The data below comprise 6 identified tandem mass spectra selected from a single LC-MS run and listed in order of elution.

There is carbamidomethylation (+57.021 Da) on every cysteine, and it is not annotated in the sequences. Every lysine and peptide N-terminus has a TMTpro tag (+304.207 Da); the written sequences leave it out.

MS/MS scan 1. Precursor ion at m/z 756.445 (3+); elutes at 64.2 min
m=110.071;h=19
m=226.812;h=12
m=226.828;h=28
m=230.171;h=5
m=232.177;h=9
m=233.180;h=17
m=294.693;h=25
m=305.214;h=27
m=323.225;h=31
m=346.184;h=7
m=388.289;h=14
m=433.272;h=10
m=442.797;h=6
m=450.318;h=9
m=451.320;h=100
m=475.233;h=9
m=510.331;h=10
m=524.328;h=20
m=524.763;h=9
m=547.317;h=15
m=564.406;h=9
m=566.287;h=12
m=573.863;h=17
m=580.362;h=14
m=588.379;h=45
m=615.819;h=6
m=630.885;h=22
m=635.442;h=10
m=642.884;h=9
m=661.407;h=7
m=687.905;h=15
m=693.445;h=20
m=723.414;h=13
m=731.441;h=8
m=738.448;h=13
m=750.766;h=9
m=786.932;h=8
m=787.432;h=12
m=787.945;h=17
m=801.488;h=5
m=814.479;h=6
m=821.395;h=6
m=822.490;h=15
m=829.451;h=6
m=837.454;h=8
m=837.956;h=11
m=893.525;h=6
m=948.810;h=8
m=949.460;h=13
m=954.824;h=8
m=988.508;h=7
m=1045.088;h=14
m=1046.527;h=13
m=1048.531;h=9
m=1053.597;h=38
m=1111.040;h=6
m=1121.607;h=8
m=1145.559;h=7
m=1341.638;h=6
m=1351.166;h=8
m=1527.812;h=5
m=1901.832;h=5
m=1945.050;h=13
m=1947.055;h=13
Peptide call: KFYVNNAELEK
Match probability: 99%
Backbone bonds with an ion: 9 of 10
Neutral mass: 2266.313 Da
Assigned peaks:
m=110.071;h=19 ?
m=226.812;h=12 ?
m=226.828;h=28 ?
m=230.171;h=5 ?
m=232.177;h=9 ?
m=233.180;h=17 ?
m=294.693;h=25 ?
m=305.214;h=27 tag ion
m=323.225;h=31 ?
m=346.184;h=7 ?
m=388.289;h=14 ?
m=433.272;h=10 ?
m=442.797;h=6 b(2)++
m=450.318;h=9 ?
m=451.320;h=100 y(1)
m=475.233;h=9 ?
m=510.331;h=10 ?
m=524.328;h=20 b(3)++
m=524.763;h=9 ?
m=547.317;h=15 ?
m=564.406;h=9 ?
m=566.287;h=12 ?
m=573.863;h=17 b(4)++
m=580.362;h=14 y(2)
m=588.379;h=45 ?
m=615.819;h=6 ?
m=630.885;h=22 b(5)++
m=635.442;h=10 ?
m=642.884;h=9 ?
m=661.407;h=7 ?
m=687.905;h=15 b(6)++
m=693.445;h=20 y(3)
m=723.414;h=13 ?
m=731.441;h=8 ?
m=738.448;h=13 ?
m=750.766;h=9 precursor-NH3+++
m=786.932;h=8 ?
m=787.432;h=12 ?
m=787.945;h=17 b(8)++
m=801.488;h=5 ?
m=814.479;h=6 ?
m=821.395;h=6 ?
m=822.490;h=15 y(4)
m=829.451;h=6 ?
m=837.454;h=8 ?
m=837.956;h=11 ?
m=893.525;h=6 y(5)
m=948.810;h=8 ?
m=949.460;h=13 ?
m=954.824;h=8 ?
m=988.508;h=7 ?
m=1045.088;h=14 ?
m=1046.527;h=13 ?
m=1048.531;h=9 ?
m=1053.597;h=38 ?
m=1111.040;h=6 ?
m=1121.607;h=8 y(7)
m=1145.559;h=7 ?
m=1341.638;h=6 ?
m=1351.166;h=8 ?
m=1527.812;h=5 ?
m=1901.832;h=5 ?
m=1945.050;h=13 ?
m=1947.055;h=13 ?

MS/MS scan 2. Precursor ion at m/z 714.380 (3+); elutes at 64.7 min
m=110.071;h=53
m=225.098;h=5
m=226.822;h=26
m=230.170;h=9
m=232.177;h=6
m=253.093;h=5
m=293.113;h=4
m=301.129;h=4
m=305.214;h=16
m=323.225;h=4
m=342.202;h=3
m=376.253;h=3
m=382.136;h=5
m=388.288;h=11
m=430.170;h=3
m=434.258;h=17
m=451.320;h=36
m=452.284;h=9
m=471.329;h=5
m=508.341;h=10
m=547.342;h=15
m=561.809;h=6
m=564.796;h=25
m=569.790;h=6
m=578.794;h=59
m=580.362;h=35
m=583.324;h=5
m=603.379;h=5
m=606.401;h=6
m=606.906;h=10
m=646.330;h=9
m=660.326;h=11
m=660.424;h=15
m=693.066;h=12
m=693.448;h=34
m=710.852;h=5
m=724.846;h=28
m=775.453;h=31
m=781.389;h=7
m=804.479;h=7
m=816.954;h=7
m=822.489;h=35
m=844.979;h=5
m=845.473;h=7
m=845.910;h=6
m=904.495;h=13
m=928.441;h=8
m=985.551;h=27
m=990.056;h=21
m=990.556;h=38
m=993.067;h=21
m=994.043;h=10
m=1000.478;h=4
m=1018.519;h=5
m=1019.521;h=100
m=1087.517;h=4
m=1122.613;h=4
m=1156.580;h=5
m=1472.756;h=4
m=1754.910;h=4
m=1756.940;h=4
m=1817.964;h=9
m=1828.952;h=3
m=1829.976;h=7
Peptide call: EILDEDHYELEK
Match probability: 99%
Backbone bonds with an ion: 11 of 11
Neutral mass: 2140.118 Da
Assigned peaks:
m=110.071;h=53 Imm-H
m=225.098;h=5 internal-DH-CO
m=226.822;h=26 ?
m=230.170;h=9 ?
m=232.177;h=6 ?
m=253.093;h=5 internal-DH
m=293.113;h=4 internal-YE
m=301.129;h=4 internal-HY
m=305.214;h=16 tag ion
m=323.225;h=4 ?
m=342.202;h=3 internal-ILD
m=376.253;h=3 ?
m=382.136;h=5 internal-EDH
m=388.288;h=11 ?
m=430.170;h=3 internal-HYE
m=434.258;h=17 b(1)
m=451.320;h=36 y(1)
m=452.284;h=9 ?
m=471.329;h=5 ?
m=508.341;h=10 ?
m=547.342;h=15 b(2)
m=561.809;h=6 y(6)++
m=564.796;h=25 ?
m=569.790;h=6 b(7)-H2O++
m=578.794;h=59 b(7)++
m=580.362;h=35 y(2)
m=583.324;h=5 ?
m=603.379;h=5 ?
m=606.401;h=6 ?
m=606.906;h=10 ?
m=646.330;h=9 ?
m=660.326;h=11 b(8)++
m=660.424;h=15 b(3)
m=693.066;h=12 ?
m=693.448;h=34 y(3)
m=710.852;h=5 ?
m=724.846;h=28 b(9)++
m=775.453;h=31 b(4)
m=781.389;h=7 b(10)++
m=804.479;h=7 y(4)-H2O
m=816.954;h=7 ?
m=822.489;h=35 y(4)
m=844.979;h=5 ?
m=845.473;h=7 ?
m=845.910;h=6 b(11)++
m=904.495;h=13 b(5)
m=928.441;h=8 ?
m=985.551;h=27 y(5)
m=990.056;h=21 ?
m=990.556;h=38 ?
m=993.067;h=21 ?
m=994.043;h=10 ?
m=1000.478;h=4 ?
m=1018.519;h=5 ?
m=1019.521;h=100 b(6)
m=1087.517;h=4 ?
m=1122.613;h=4 y(6)
m=1156.580;h=5 b(7)
m=1472.756;h=4 ?
m=1754.910;h=4 ?
m=1756.940;h=4 ?
m=1817.964;h=9 ?
m=1828.952;h=3 ?
m=1829.976;h=7 ?

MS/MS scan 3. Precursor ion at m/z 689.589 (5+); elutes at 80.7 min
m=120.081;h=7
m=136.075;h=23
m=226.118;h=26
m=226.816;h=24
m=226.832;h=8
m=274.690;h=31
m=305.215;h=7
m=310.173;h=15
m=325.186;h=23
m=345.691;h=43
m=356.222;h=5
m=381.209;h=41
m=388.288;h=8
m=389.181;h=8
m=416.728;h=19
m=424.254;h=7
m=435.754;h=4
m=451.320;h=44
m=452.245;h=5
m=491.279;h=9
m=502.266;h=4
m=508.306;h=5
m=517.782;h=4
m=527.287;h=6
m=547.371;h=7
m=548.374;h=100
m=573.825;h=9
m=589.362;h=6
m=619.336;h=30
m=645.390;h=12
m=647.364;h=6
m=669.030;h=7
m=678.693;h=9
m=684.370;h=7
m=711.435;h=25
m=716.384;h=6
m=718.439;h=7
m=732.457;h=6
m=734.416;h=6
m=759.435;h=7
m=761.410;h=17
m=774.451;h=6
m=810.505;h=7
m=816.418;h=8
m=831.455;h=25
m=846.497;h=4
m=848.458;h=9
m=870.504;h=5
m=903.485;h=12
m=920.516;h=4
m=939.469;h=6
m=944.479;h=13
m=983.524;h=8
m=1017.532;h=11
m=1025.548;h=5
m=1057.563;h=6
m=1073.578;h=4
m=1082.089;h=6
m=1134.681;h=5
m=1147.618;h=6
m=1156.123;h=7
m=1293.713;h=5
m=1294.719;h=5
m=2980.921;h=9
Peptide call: ADQAAAANPKDPQYLFPQVVYPK
Match probability: 99%
Backbone bonds with an ion: 13 of 22
Neutral mass: 3442.909 Da
Assigned peaks:
m=120.081;h=7 Imm-F
m=136.075;h=23 Imm-Y
m=226.118;h=26 internal-PQ
m=226.816;h=24 ?
m=226.832;h=8 ?
m=274.690;h=31 y(2)++
m=305.215;h=7 tag ion
m=310.173;h=15 ?
m=325.186;h=23 internal-PQV
m=345.691;h=43 ?
m=356.222;h=5 y(3)++
m=381.209;h=41 ?
m=388.288;h=8 ?
m=389.181;h=8 internal-PQY
m=416.728;h=19 ?
m=424.254;h=7 internal-PQVV
m=435.754;h=4 ?
m=451.320;h=44 y(1)
m=452.245;h=5 ?
m=491.279;h=9 b(2)
m=502.266;h=4 internal-PQYL
m=508.306;h=5 ?
m=517.782;h=4 ?
m=527.287;h=6 ?
m=547.371;h=7 ?
m=548.374;h=100 y(2)
m=573.825;h=9 ?
m=589.362;h=6 ?
m=619.336;h=30 b(3)
m=645.390;h=12 internal-PKD
m=647.364;h=6 ?
m=669.030;h=7 ?
m=678.693;h=9 ?
m=684.370;h=7 internal-PQVVYP
m=711.435;h=25 y(3)
m=716.384;h=6 ?
m=718.439;h=7 ?
m=732.457;h=6 ?
m=734.416;h=6 ?
m=759.435;h=7 internal-NPKD
m=761.410;h=17 b(5)
m=774.451;h=6 ?
m=810.505;h=7 y(4)
m=816.418;h=8 ?
m=831.455;h=25 b(11)++
m=846.497;h=4 ?
m=848.458;h=9 ?
m=870.504;h=5 internal-PKDPQ
m=903.485;h=12 b(7)
m=920.516;h=4 ?
m=939.469;h=6 ?
m=944.479;h=13 ?
m=983.524;h=8 ?
m=1017.532;h=11 b(8)
m=1025.548;h=5 b(14)++
m=1057.563;h=6 ?
m=1073.578;h=4 b(15)-NH3++
m=1082.089;h=6 b(15)++
m=1134.681;h=5 y(7)
m=1147.618;h=6 ?
m=1156.123;h=7 ?
m=1293.713;h=5 ?
m=1294.719;h=5 ?
m=2980.921;h=9 ?

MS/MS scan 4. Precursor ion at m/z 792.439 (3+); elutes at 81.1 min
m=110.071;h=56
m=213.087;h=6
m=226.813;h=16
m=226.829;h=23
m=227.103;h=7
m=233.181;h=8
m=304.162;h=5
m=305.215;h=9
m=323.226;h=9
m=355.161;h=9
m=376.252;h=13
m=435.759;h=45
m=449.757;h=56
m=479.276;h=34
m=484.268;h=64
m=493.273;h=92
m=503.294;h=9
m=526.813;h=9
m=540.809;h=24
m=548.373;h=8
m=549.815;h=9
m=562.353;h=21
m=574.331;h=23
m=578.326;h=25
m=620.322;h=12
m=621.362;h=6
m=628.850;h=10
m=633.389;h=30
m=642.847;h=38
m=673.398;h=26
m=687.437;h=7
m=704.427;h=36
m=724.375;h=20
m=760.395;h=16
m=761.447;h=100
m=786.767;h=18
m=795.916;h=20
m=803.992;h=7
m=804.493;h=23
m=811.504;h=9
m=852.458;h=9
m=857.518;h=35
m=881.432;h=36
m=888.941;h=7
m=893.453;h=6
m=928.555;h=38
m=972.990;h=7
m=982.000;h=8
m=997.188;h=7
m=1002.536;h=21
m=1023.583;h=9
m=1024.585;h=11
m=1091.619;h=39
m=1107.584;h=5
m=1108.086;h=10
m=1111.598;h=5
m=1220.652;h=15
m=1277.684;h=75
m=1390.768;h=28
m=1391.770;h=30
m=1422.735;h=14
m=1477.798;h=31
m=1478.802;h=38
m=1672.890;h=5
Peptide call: ASVAAGHSIGEYAALVAAGVTR
Match probability: 99%
Backbone bonds with an ion: 15 of 21
Neutral mass: 2374.295 Da
Assigned peaks:
m=110.071;h=56 Imm-H
m=213.087;h=6 ?
m=226.813;h=16 ?
m=226.829;h=23 ?
m=227.103;h=7 ?
m=233.181;h=8 ?
m=304.162;h=5 ?
m=305.215;h=9 tag ion
m=323.226;h=9 ?
m=355.161;h=9 ?
m=376.252;h=13 b(1)
m=435.759;h=45 ?
m=449.757;h=56 b(7)++
m=479.276;h=34 ?
m=484.268;h=64 b(8)-H2O++
m=493.273;h=92 b(8)++
m=503.294;h=9 y(5)
m=526.813;h=9 ?
m=540.809;h=24 b(9)-H2O++
m=548.373;h=8 ?
m=549.815;h=9 b(9)++
m=562.353;h=21 b(3)
m=574.331;h=23 y(6)
m=578.326;h=25 b(10)++
m=620.322;h=12 ?
m=621.362;h=6 ?
m=628.850;h=10 ?
m=633.389;h=30 b(4)
m=642.847;h=38 b(11)++
m=673.398;h=26 y(7)
m=687.437;h=7 ?
m=704.427;h=36 b(5)
m=724.375;h=20 b(12)++
m=760.395;h=16 ?
m=761.447;h=100 b(6)
m=786.767;h=18 precursor-NH3+++
m=795.916;h=20 ?
m=803.992;h=7 ?
m=804.493;h=23 ?
m=811.504;h=9 ?
m=852.458;h=9 ?
m=857.518;h=35 y(9)
m=881.432;h=36 ?
m=888.941;h=7 ?
m=893.453;h=6 ?
m=928.555;h=38 y(10)
m=972.990;h=7 ?
m=982.000;h=8 ?
m=997.188;h=7 ?
m=1002.536;h=21 ?
m=1023.583;h=9 ?
m=1024.585;h=11 ?
m=1091.619;h=39 y(11)
m=1107.584;h=5 ?
m=1108.086;h=10 ?
m=1111.598;h=5 ?
m=1220.652;h=15 y(12)
m=1277.684;h=75 y(13)
m=1390.768;h=28 y(14)
m=1391.770;h=30 y(14) iso1
m=1422.735;h=14 ?
m=1477.798;h=31 y(15)
m=1478.802;h=38 y(15) iso1
m=1672.890;h=5 ?

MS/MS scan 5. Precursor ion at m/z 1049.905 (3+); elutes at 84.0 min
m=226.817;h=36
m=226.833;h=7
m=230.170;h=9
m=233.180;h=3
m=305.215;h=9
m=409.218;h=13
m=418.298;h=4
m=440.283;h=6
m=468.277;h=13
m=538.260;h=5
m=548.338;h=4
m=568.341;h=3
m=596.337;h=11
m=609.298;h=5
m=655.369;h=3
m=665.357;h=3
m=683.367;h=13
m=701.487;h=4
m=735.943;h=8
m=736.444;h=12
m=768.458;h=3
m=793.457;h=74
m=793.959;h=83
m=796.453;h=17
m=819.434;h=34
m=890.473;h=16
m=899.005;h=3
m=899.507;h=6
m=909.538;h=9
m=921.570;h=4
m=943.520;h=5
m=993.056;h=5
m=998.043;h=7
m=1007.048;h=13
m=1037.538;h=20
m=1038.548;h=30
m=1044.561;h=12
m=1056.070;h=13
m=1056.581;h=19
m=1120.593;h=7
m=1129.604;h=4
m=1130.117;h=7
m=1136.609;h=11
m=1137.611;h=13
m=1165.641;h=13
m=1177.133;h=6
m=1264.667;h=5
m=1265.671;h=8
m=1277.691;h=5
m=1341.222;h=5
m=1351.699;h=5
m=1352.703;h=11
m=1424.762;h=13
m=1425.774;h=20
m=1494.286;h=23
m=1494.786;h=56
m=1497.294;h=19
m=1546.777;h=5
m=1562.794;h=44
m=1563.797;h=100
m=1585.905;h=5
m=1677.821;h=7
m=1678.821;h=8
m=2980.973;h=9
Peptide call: YQSLLEKDPNSQVFAPLAEAYR
Match probability: 99%
Backbone bonds with an ion: 16 of 21
Neutral mass: 3146.693 Da
Assigned peaks:
m=226.817;h=36 ?
m=226.833;h=7 ?
m=230.170;h=9 ?
m=233.180;h=3 ?
m=305.215;h=9 tag ion
m=409.218;h=13 y(3)
m=418.298;h=4 ?
m=440.283;h=6 a(1)
m=468.277;h=13 b(1)
m=538.260;h=5 y(4)
m=548.338;h=4 ?
m=568.341;h=3 a(2)
m=596.337;h=11 b(2)
m=609.298;h=5 y(5)
m=655.369;h=3 a(3)
m=665.357;h=3 b(3)-H2O
m=683.367;h=13 b(3)
m=701.487;h=4 ?
m=735.943;h=8 b(7)++
m=736.444;h=12 b(7)++ iso1
m=768.458;h=3 a(4)
m=793.457;h=74 b(8)++
m=793.959;h=83 b(8)++ iso1
m=796.453;h=17 b(4)
m=819.434;h=34 y(7)
m=890.473;h=16 y(8)
m=899.005;h=3 b(10)++
m=899.507;h=6 b(10)++ iso1
m=909.538;h=9 b(5)
m=921.570;h=4 ?
m=943.520;h=5 ?
m=993.056;h=5 ?
m=998.043;h=7 b(12)-NH3++
m=1007.048;h=13 ?
m=1037.538;h=20 y(9)
m=1038.548;h=30 ?
m=1044.561;h=12 ?
m=1056.070;h=13 ?
m=1056.581;h=19 ?
m=1120.593;h=7 ?
m=1129.604;h=4 ?
m=1130.117;h=7 ?
m=1136.609;h=11 y(10)
m=1137.611;h=13 y(10) iso1
m=1165.641;h=13 ?
m=1177.133;h=6 ?
m=1264.667;h=5 y(11)
m=1265.671;h=8 ?
m=1277.691;h=5 ?
m=1341.222;h=5 ?
m=1351.699;h=5 y(12)
m=1352.703;h=11 ?
m=1424.762;h=13 ?
m=1425.774;h=20 ?
m=1494.286;h=23 ?
m=1494.786;h=56 ?
m=1497.294;h=19 ?
m=1546.777;h=5 ?
m=1562.794;h=44 y(14)
m=1563.797;h=100 ?
m=1585.905;h=5 b(8)
m=1677.821;h=7 y(15)
m=1678.821;h=8 y(15) iso1
m=2980.973;h=9 ?

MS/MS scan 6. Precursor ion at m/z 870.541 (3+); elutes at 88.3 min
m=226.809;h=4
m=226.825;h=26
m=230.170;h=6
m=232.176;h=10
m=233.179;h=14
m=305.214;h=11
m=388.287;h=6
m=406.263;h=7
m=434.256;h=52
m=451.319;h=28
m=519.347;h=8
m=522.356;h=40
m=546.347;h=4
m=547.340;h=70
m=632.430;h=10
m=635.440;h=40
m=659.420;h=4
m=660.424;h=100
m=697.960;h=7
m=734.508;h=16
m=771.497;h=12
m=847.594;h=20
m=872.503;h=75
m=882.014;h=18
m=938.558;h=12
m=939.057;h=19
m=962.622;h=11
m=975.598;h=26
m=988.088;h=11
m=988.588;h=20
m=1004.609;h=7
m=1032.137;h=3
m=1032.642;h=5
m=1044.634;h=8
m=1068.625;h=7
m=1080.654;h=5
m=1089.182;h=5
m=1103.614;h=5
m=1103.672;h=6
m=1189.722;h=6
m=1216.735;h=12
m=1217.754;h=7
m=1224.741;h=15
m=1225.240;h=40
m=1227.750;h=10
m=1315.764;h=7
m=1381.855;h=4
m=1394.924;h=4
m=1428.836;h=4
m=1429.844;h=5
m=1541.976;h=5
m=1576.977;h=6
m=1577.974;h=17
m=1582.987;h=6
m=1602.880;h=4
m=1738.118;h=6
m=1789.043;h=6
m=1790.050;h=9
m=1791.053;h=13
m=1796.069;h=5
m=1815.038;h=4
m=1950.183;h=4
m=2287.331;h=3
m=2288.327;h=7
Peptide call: EIIPDPVFKDLVIAK
Match probability: 99%
Backbone bonds with an ion: 12 of 14
Neutral mass: 2608.601 Da
Assigned peaks:
m=226.809;h=4 ?
m=226.825;h=26 ?
m=230.170;h=6 ?
m=232.176;h=10 ?
m=233.179;h=14 ?
m=305.214;h=11 tag ion
m=388.287;h=6 ?
m=406.263;h=7 a(1)
m=434.256;h=52 b(1)
m=451.319;h=28 y(1)
m=519.347;h=8 a(2)
m=522.356;h=40 y(2)
m=546.347;h=4 ?
m=547.340;h=70 b(2)
m=632.430;h=10 a(3)
m=635.440;h=40 y(3)
m=659.420;h=4 ?
m=660.424;h=100 b(3)
m=697.960;h=7 y(7)++
m=734.508;h=16 y(4)
m=771.497;h=12 y(8)++
m=847.594;h=20 y(5)
m=872.503;h=75 b(5)
m=882.014;h=18 b(10)++
m=938.558;h=12 b(11)++
m=939.057;h=19 b(11)++ iso1
m=962.622;h=11 y(6)
m=975.598;h=26 y(12)++
m=988.088;h=11 b(12)++
m=988.588;h=20 b(12)++ iso1
m=1004.609;h=7 internal-PVFKDL
m=1032.137;h=3 y(13)++
m=1032.642;h=5 y(13)++ iso1
m=1044.634;h=8 b(13)++
m=1068.625;h=7 b(7)
m=1080.654;h=5 ?
m=1089.182;h=5 ?
m=1103.614;h=5 ?
m=1103.672;h=6 ?
m=1189.722;h=6 ?
m=1216.735;h=12 ?
m=1217.754;h=7 ?
m=1224.741;h=15 ?
m=1225.240;h=40 ?
m=1227.750;h=10 ?
m=1315.764;h=7 ?
m=1381.855;h=4 ?
m=1394.924;h=4 y(7)
m=1428.836;h=4 ?
m=1429.844;h=5 ?
m=1541.976;h=5 y(8)
m=1576.977;h=6 ?
m=1577.974;h=17 ?
m=1582.987;h=6 ?
m=1602.880;h=4 ?
m=1738.118;h=6 y(10)
m=1789.043;h=6 ?
m=1790.050;h=9 ?
m=1791.053;h=13 ?
m=1796.069;h=5 ?
m=1815.038;h=4 ?
m=1950.183;h=4 y(12)
m=2287.331;h=3 ?
m=2288.327;h=7 ?

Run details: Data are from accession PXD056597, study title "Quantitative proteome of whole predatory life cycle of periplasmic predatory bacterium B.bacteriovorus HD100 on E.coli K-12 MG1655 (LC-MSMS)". Origin (species): Bdellovibrio bacteriovorus HD100. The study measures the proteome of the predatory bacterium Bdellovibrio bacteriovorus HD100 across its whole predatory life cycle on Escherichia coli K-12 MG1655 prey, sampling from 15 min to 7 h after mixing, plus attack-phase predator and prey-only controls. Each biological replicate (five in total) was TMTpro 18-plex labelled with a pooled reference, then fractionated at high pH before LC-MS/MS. Sample details: strain: HD100 and K-12 MG1655; material: cell pellet; genotype: wild type; medium: Ca/HEPES buffer. Digestion protease: trypsin. The experiment used Orbitrap Fusion Lumos as its mass spectrometer.